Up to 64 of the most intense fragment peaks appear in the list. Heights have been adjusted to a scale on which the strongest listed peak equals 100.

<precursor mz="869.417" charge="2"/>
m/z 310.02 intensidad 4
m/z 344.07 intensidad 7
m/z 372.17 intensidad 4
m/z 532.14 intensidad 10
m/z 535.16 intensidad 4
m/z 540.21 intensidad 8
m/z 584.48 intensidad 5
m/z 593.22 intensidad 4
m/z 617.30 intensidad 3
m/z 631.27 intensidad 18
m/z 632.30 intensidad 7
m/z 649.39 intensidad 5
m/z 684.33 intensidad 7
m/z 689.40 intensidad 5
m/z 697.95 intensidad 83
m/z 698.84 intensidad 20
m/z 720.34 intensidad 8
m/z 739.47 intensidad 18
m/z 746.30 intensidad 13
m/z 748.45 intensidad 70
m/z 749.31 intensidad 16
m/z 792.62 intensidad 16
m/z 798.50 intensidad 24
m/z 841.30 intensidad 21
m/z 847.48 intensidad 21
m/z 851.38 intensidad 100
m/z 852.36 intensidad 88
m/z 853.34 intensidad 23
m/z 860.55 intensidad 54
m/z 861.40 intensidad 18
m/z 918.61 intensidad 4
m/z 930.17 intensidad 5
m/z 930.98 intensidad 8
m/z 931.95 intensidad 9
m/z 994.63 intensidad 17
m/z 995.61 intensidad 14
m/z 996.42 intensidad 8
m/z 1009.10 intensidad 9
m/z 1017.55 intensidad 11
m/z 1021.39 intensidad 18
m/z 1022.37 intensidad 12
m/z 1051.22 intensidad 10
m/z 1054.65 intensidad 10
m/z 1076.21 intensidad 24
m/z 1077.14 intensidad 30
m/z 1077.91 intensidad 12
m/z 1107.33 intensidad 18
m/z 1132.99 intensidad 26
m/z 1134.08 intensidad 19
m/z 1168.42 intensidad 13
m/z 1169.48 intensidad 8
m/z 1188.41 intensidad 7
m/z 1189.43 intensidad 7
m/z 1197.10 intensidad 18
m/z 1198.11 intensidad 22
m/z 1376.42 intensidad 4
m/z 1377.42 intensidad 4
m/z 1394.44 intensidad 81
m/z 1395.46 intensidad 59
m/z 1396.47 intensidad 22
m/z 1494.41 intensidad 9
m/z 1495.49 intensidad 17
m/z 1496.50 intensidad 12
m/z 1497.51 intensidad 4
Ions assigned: 697.95: y11²⁺, 1394.44: y11, 748.45: y12²⁺, 1395.46: y11 13C, 860.55: precursor-H2O²⁺, 631.27: y5, 1107.33: b9, 1021.39: y8, 1495.49: y12, 746.30: y6, 1168.42: y9, 1496.50: y12 13C, 1022.37: y8 13C, 532.14: y4, 1494.41: b12, 1169.48: y9 13C, 1189.43: b10-NH3, 344.07: b3, 1188.41: b10-H2O, 632.30: y5 13C, 649.39: y10²⁺, 1377.42: y11-NH3, 1376.42: y11-H2O, 372.17: y3
Candidates, best first:
1) NQTPEFFQDVC(+57.02)KPK (99%)
Chemical formula: C77H116N20O24S
Theoretical neutral mass: 1736.8192 Da
Cleavages seen: 10 of 13
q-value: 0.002
Protein match: Fatty acid synthase (FASN, P49327)
Protein positions: 1982-1995

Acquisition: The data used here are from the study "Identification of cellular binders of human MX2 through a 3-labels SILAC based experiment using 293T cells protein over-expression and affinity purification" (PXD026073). Source organism: Homo sapiens. The study searches for cellular proteins that bind the interferon-induced antiviral protein MX2 in human 293T cells. Tagged MX2, MX1, the MX2 R11-13A mutant, GFP or GFP fused to the MX2 amino-terminal domain, or empty vector were over-expressed in cells labelled by 3-plex SILAC, affinity purified, pooled and compared by binding protein ratios. Sample conditions: strain: 293T; material: cell lysate; extract: streptavidin affinity purification. The digesting enzyme was trypsin. Data acquired on LTQ Orbitrap Velos. Fragments were measured at unit resolution, so match them within 0.5 m/z.